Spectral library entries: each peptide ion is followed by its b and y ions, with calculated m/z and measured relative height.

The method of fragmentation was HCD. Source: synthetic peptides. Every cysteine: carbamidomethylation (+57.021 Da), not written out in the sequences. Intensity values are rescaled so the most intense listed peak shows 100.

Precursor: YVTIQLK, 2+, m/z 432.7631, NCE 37
147.113 (38) y1
260.197 (67) y2
263.139 (20) b2
364.187 (3) b3
388.255 (48) y3
501.340 (29) y4
602.387 (100) y5
701.456 (21) y6

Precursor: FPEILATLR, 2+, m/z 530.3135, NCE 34
175.119 (10) y1
245.128 (19) b2
288.203 (3) y2
374.171 (20) b3
389.251 (11) y3
456.779 (84) y8++
460.288 (44) y4
487.255 (5) b4
573.372 (82) y5
686.456 (82) y6
815.499 (100) y7
912.551 (30) y8

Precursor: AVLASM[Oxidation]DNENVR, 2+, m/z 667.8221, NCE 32
171.113 (77) b2
175.119 (17) y1
274.187 (7) y2
284.197 (67) b3
355.234 (11) b4
388.230 (14) y3
442.266 (1) b5
447.193 (11) y7++
490.709 (26) y8++
517.273 (6) y4
526.227 (9) y9++
582.769 (15) y10++
631.316 (35) y5
632.304 (8) y11++
746.343 (55) y6
893.378 (29) y7
980.410 (100) y8
1051.447 (83) y9
1164.531 (29) y10

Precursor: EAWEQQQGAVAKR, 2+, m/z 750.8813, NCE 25
175.119 (29) y1
303.214 (11) y2
374.251 (37) y3
387.166 (20) b3
473.319 (14) y4
493.281 (17) y9++
516.209 (20) b4
544.357 (6) y5
557.802 (29) y10++
601.378 (37) y6
644.267 (14) b5
650.841 (100) y11++
686.360 (31) y12++
729.437 (37) y7
772.326 (14) b6
857.495 (49) y8
900.385 (11) b7
985.554 (57) y9
1028.443 (3) b9
1114.596 (31) y10
1127.512 (11) b10
1198.549 (3) b11